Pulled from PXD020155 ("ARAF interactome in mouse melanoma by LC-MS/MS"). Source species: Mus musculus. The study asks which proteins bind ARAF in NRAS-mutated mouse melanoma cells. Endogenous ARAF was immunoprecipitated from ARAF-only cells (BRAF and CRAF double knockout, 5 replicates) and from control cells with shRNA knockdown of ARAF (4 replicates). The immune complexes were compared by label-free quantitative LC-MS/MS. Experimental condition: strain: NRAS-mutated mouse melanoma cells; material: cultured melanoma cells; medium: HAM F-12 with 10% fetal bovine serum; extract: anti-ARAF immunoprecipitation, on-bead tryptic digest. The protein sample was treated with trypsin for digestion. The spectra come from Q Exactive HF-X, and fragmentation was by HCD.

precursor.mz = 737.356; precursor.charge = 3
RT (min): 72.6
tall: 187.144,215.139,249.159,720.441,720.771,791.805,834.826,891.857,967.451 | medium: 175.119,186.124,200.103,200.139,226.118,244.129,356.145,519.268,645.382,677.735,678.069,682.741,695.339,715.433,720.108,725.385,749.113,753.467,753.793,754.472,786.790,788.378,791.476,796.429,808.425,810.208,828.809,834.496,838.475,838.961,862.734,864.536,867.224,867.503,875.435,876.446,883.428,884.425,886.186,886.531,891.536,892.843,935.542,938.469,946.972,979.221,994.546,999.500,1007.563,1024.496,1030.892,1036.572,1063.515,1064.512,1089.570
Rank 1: YLGSVDSRYSSTFLDSAWR
How sure: 60%
Matched peaks: 175.119 is y1, 249.159 is a2, 519.268 is y4, 788.378 is y13²⁺, 876.446 is y7-H2O, 967.451 is y17²⁺, 1064.512 is y9-H2O